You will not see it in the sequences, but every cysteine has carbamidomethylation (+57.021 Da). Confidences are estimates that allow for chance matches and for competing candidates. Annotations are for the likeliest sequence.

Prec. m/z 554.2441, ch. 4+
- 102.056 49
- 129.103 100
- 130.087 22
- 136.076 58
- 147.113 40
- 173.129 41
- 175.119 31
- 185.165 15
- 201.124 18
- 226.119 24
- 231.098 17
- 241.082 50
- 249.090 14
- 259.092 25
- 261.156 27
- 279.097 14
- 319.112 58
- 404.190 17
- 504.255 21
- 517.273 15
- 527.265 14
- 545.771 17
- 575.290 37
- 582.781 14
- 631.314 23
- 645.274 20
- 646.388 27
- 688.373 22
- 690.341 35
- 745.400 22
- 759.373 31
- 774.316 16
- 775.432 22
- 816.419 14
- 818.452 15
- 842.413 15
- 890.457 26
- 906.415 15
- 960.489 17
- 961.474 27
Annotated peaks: 147.113 (y1 +K), 646.388 (y6), 775.432 (y7 +E), 890.457 (y8 +D), 527.265 (y9++ +Y), 645.274 (b5), 774.316 (b6 +E), 129.103 (y1-H2O), 130.087 (y1-NH3), 582.781 (y10-H2O++), 102.056 (Imm-E), 136.076 (Imm-Y)
Hits:
1. KEEEEEEEEYDEGSNLKK - probable, 90%
Mods: none
Monoisotopic mass: 2212.9495 Da
Mass error: -1.0 ppm
Bond coverage: 7 of 17
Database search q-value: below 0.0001
Probably mixed in: VTM(ox)QNLNDR, 2+, precursor 553.77. Ions: 175.119 (y1), 201.124 (b2), 404.190 (y3), 517.273 (y4), 631.314 (y5), 759.373 (y6), 906.415 (y7)

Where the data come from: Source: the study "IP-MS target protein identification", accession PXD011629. The sample: material: SDS-PAGE gel band of immunoprecipitate; treatment: immunoprecipitation with monoclonal antibody; extract: antibody pull-down, in-gel digest. Proteins were cut into peptides with trypsin. The spectra were recorded with HCD fragmentation.